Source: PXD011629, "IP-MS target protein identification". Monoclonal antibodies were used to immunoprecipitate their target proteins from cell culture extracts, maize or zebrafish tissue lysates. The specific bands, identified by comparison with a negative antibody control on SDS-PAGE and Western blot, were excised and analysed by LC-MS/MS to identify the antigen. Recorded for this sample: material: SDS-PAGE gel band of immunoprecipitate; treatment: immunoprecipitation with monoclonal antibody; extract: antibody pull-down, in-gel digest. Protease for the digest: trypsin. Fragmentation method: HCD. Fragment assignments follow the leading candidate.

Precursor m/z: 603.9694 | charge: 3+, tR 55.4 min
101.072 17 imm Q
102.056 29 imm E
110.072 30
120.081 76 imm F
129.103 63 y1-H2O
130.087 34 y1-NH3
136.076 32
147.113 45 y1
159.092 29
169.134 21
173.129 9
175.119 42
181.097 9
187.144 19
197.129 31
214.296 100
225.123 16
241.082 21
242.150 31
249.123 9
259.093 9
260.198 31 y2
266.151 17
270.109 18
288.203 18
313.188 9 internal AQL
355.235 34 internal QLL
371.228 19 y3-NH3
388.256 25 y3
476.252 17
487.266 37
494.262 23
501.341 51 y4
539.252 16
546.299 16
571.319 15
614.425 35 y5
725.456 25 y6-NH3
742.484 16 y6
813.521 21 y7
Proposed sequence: VDM[Oxidation]TFEEEAQLLQLK [near certain]
Theoretical neutral mass: 1808.8866 Da
Explained intensity: 48%
Source protein: Peptidyl-prolyl cis-trans isomerase FKBP8 (FKBP8, Q14318)
Location: 257-271
Order taken from the database: V1-E8